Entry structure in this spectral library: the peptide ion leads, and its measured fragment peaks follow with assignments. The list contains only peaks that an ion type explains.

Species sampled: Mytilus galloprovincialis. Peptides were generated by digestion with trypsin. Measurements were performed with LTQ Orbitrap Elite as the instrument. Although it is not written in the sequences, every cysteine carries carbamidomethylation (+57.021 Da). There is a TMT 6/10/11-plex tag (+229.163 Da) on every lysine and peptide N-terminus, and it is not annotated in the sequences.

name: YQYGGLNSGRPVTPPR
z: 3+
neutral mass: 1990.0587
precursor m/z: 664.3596
ProductMz	Rel. Int. %	assignment
101.071	13	imm(Q)
112.087	12	imm(R-NH3)
136.076	43	imm(Y)
175.119	42	y1+
230.170	98	intact tag
255.145	19	y2-NH3+
292.130	12	int QY
352.198	37	y3-NH3+
369.225	42	y3+
393.233	16	b1+
470.271	12	y4+
521.292	39	b2+
666.393	100	y6+
741.373	14	b4+
798.396	74	b5+
862.490	12	y8-NH3+
883.484	16	a6+
911.482	35	b6+
949.522	16	y9-NH3+
1063.563	15	y10-NH3+
1169.576	39	b9+
1290.686	53	y13-NH3+
1453.746	42	y14-NH3+
Confidence in the match: confident